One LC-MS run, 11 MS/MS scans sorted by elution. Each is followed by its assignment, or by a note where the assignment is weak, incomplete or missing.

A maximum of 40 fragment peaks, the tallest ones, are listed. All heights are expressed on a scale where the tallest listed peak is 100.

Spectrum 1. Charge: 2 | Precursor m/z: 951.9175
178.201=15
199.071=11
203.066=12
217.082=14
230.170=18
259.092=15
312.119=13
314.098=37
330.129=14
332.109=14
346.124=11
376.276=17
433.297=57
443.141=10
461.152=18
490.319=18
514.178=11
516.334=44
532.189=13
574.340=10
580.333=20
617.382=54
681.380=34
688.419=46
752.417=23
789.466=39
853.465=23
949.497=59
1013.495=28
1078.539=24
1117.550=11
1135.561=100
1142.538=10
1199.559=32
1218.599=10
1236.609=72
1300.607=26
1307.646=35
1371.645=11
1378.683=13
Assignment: DSEEAATGEC[Carbamidomethyl]TATM[Oxidation]GK[TMT6plex] (high, 99%)
Matched peaks: 376.276: y1, 433.297: y2, 580.333: y3, 681.380: y4, 752.417: y5, 853.465: y6, 1013.495: y7, 1142.538: y8, 1199.559: y9, 1300.607: y10, 1371.645: y11, 203.066: b2, 332.109: b3, 461.152: b4, 532.189: b5, 516.334: y3-CH4SO, 617.382: y4-CH4SO, 688.419: y5-CH4SO, 789.466: y6-CH4SO, 949.497: y7-CH4SO, 1078.539: y8-CH4SO, 1135.561: y9-CH4SO, 1236.609: y10-CH4SO, 1307.646: y11-CH4SO, 1378.683: y12-CH4SO, 314.098: b3-H2O, 443.141: b4-H2O, 514.178: b5-H2O, 312.119: EEA-H2O internal, 330.129: EEA internal, 346.124: SEE internal, 230.170: intact tag

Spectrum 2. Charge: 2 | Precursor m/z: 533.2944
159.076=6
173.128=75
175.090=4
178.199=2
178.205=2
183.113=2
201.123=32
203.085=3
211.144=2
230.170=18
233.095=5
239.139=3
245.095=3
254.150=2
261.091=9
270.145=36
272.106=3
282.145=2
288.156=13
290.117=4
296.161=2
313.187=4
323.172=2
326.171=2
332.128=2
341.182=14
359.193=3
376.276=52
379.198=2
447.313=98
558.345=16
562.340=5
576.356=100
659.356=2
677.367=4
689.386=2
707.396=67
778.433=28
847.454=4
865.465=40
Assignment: SLSAMEAK[TMT6plex] (high, 99%)
Matched peaks: 376.276: y1, 447.313: y2, 576.356: y3, 707.396: y4, 778.433: y5, 865.465: y6, 201.123: b2, 288.156: b3, 359.193: b4, 558.345: y3-H2O, 689.386: y4-H2O, 847.454: y6-H2O, 183.113: b2-H2O, 270.145: b3-H2O, 341.182: b4-H2O, 173.128: a2, 159.076: SA internal, 175.090: AM-CO internal, 203.085: AM internal, 233.095: ME-CO internal, 261.091: ME internal, 272.106: SAM-H2O internal, 290.117: SAM internal, 332.128: AME internal, 230.170: intact tag

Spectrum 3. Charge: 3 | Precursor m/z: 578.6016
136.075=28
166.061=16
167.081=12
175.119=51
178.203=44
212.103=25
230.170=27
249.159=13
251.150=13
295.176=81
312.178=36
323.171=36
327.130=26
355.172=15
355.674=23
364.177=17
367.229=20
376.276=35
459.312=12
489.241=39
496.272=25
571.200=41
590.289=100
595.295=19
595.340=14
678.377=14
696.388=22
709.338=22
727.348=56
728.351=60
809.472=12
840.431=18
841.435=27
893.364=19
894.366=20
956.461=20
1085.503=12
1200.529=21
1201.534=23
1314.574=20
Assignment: [TMT6plex]-C[Carbamidomethyl]NYEASANPADHR (low, 45%)
Matched peaks: 175.119: y1, 312.178: y2, 595.295: y5, 709.338: y6, 355.172: y6²⁺, 136.075: imm Y, 230.170: intact tag

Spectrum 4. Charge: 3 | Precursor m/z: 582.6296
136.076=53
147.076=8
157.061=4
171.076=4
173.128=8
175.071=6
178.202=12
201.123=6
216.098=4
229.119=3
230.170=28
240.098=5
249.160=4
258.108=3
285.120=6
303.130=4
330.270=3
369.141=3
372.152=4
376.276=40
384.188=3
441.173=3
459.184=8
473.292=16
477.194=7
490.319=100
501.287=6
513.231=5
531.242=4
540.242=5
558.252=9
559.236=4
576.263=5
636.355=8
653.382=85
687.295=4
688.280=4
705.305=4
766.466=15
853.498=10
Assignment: SSSNTVESTSLYNK[TMT6plex] (high, 99%)
Matched peaks: 376.276: y1, 490.319: y2, 653.382: y3, 766.466: y4, 853.498: y5, 175.071: b2, 477.194: b5, 576.263: b6, 705.305: b7, 473.292: y2-NH3, 636.355: y3-NH3, 157.061: b2-H2O, 459.184: b5-H2O, 558.252: b6-H2O, 559.236: b6-NH3, 687.295: b7-H2O, 688.280: b7-NH3, 147.076: a2, 173.128: TV-CO internal, 201.123: TV internal, 216.098: NT internal, 229.119: VE internal, 285.120: SNT-H2O internal, 303.130: SNT internal, 136.076: imm Y, 230.170: intact tag

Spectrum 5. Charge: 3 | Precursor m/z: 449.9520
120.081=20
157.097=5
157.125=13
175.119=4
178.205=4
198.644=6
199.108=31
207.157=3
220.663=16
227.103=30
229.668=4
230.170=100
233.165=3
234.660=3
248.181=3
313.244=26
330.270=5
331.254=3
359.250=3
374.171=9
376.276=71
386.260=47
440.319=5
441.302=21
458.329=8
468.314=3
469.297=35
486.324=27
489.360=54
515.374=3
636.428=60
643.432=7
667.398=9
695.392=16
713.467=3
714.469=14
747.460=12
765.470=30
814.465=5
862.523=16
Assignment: QK[TMT6plex]PEFLK[TMT6plex] (high, 99%)
Matched peaks: 376.276: y1, 489.360: y2, 636.428: y3, 765.470: y4, 862.523: y5, 486.324: b2, 359.250: y1-NH3, 747.460: y4-H2O, 468.314: b2-H2O, 469.297: b2-NH3, 234.660: b2-H2O²⁺, 695.392: b4-NH3, 458.329: a2, 199.108: PE-CO internal, 227.103: PE internal, 374.171: PEF internal, 120.081: imm F, 230.170: intact tag

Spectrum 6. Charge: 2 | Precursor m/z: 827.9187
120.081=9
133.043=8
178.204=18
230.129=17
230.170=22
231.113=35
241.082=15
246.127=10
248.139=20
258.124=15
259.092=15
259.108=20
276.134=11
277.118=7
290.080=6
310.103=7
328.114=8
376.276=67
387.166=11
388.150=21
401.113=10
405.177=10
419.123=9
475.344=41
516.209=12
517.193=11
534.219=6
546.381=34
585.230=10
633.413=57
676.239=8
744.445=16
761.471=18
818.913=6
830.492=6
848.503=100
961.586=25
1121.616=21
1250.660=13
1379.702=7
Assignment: QFEEC[Carbamidomethyl]ISQSAVK[TMT6plex] (high, 99%)
Matched peaks: 376.276: y1, 475.344: y2, 546.381: y3, 633.413: y4, 761.471: y5, 848.503: y6, 961.586: y7, 1121.616: y8, 1250.660: y9, 1379.702: y10, 276.134: b2, 405.177: b3, 534.219: b4, 744.445: y5-NH3, 830.492: y6-H2O, 258.124: b2-H2O, 259.108: b2-NH3, 387.166: b3-H2O, 388.150: b3-NH3, 516.209: b4-H2O, 517.193: b4-NH3, 676.239: b5-H2O, 248.139: a2, 818.913: prec-H2O²⁺, 241.082: EE-H2O internal, 259.092: EE internal, 277.118: FE internal, 290.080: EC[Carbamidomethyl] internal, 401.113: EEC[Carbamidomethyl]-H2O internal, 419.123: EEC[Carbamidomethyl] internal, 120.081: imm F, 133.043: imm C(cam), 230.170: intact tag

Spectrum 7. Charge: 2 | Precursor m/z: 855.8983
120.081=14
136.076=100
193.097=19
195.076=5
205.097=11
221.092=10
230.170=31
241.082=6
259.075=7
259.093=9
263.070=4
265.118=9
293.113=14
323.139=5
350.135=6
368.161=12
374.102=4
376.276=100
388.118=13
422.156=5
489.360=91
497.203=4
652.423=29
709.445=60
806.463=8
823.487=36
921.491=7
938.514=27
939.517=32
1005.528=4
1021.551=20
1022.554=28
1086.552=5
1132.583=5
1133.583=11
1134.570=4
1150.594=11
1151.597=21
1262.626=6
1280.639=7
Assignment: FGYEEM[Oxidation]DNGYLK[TMT6plex] (high, 99%)
Matched peaks: 376.276: y1, 489.360: y2, 652.423: y3, 709.445: y4, 823.487: y5, 938.514: y6, 205.097: b2, 368.161: b3, 497.203: b4, 806.463: y5-NH3, 921.491: y6-NH3, 1021.551: y7-CH4SO, 1150.594: y8-CH4SO, 193.097: GY-CO internal, 221.092: GY internal, 241.082: EE-H2O internal, 259.093: EE internal, 263.070: M[Oxidation]D internal, 265.118: YE-CO internal, 293.113: YE internal, 350.135: GYE internal, 422.156: YEE internal, 120.081: imm F, 136.076: imm Y, 230.170: intact tag, 939.517: y6 isotope

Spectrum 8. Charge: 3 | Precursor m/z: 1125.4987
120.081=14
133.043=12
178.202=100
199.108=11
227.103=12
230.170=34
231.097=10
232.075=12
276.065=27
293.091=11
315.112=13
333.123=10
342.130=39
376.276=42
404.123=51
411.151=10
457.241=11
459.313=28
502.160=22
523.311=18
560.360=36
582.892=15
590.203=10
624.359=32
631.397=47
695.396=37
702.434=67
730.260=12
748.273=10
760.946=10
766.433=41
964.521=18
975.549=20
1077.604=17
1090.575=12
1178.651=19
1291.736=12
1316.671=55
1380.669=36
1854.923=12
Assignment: C[Carbamidomethyl]DQWSAVSGGALAC[Carbamidomethyl]ATEETPEDC[Carbamidomethyl]IAATM[Oxidation]K[TMT6plex] (fairly high, 90%)
Matched peaks: 376.276: y1, 523.311: y2, 624.359: y3, 695.396: y4, 766.433: y5, 1380.669: y10, 276.065: b2, 404.123: b3, 590.203: b4, 748.273: b6, 459.313: y2-CH4SO, 560.360: y3-CH4SO, 631.397: y4-CH4SO, 702.434: y5-CH4SO, 975.549: y7-CH4SO, 1090.575: y8-CH4SO, 1316.671: y10-CH4SO, 730.260: b6-H2O, 133.043: a1, 315.112: C[Carbamidomethyl]AT-H2O internal, 333.123: C[Carbamidomethyl]AT internal, 342.130: PED internal, 502.160: PEDC[Carbamidomethyl] internal, 230.170: intact tag

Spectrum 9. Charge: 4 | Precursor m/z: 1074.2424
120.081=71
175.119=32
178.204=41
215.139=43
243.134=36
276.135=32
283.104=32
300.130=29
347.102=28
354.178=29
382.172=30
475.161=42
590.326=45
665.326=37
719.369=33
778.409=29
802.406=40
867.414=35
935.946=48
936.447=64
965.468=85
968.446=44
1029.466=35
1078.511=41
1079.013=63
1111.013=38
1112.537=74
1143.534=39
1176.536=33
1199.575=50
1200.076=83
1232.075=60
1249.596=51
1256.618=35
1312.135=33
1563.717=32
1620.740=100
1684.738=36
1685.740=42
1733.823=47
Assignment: LEQGNVEEAFQC[Carbamidomethyl]ADQILEGEVHLGGQEHFYM[Oxidation]ETQSVR (low, 60%)
Matched peaks: 175.119: y1, 590.326: y5, 719.369: y6, 1029.466: y8, 1176.536: y9, 1684.738: y14, 243.134: b2, 802.406: y7-CH4SO, 965.468: y8-CH4SO, 1112.537: y9-CH4SO, 1249.596: y10-CH4SO, 1563.717: y13-CH4SO, 1620.740: y14-CH4SO, 1733.823: y15-CH4SO, 215.139: a2, 300.130: QGN internal, 347.102: C[Carbamidomethyl]AD internal, 475.161: QC[Carbamidomethyl]AD internal, 120.081: imm F, 1685.740: y14 isotope

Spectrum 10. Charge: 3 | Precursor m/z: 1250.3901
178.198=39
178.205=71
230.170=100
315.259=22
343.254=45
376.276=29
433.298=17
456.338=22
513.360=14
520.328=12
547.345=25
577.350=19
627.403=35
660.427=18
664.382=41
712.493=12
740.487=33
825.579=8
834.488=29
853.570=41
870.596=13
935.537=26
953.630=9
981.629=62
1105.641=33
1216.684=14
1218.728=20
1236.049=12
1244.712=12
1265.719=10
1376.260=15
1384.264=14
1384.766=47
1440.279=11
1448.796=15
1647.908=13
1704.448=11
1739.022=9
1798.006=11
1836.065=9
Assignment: [TMT6plex]-ILGNLLQPPNERPELPSGLYVLGLTGISGSGK[TMT6plex] isolated at M+1 (high, 98%)
Matched peaks: 376.276: y1, 433.298: y2, 520.328: y3, 577.350: y4, 664.382: y5, 834.488: y7, 935.537: y8, 1105.641: y10, 1218.728: y11, 1384.264: y25²⁺, 343.254: b1, 456.338: b2, 513.360: b3, 627.403: b4, 740.487: b5, 853.570: b6, 981.629: b7, 1265.719: b21²⁺, 315.259: a1, 712.493: a5, 825.579: a6, 953.630: a7, 230.170: intact tag, 1384.766: y25²⁺ isotope

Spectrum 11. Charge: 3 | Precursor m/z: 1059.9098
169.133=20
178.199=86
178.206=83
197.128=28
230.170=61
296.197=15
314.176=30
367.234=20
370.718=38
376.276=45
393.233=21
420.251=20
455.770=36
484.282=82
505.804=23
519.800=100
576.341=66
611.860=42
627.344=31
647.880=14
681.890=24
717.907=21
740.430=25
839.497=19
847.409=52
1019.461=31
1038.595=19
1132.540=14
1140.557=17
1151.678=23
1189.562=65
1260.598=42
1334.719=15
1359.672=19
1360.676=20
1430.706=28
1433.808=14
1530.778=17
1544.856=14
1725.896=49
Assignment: [TMT6plex]-YPHLVAGALAASAPVVAVAGLGDSYQFFR isolated at M+1 (high, 99%)
Matched peaks: 847.409: y6, 1019.461: y8, 1132.540: y9, 1189.562: y10, 1260.598: y11, 1359.672: y12, 1430.706: y13, 1725.896: y16, 393.233: b1, 627.344: b3, 314.176: b3²⁺, 740.430: b4, 370.718: b4²⁺, 839.497: b5, 420.251: b5²⁺, 455.770: b6²⁺, 484.282: b7²⁺, 1038.595: b8, 519.800: b8²⁺, 1151.678: b9, 576.341: b9²⁺, 611.860: b10²⁺, 681.890: b12-H2O²⁺, 1433.808: b13-H2O, 169.133: PV-CO internal, 197.128: PV internal, 296.197: PVV internal, 367.234: APVV internal, 230.170: intact tag, 1360.676: y12 isotope

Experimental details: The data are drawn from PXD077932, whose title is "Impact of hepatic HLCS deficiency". In terms of species, the sample is from Mus musculus. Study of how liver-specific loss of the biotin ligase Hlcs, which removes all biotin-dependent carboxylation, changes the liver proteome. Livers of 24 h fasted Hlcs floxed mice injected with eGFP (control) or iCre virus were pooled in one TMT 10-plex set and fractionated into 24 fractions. Conditions of this sample: run type: fraction series; material: liver; genotype: Hlcs floxed; time: 24 h fasted; tmt mix: eGFP-injected control and iCre-injected Hlcs liver knockout; fraction: 24. Proteolysis: trypsin. Instrument = Orbitrap Fusion Lumos; fragmentation = HCD.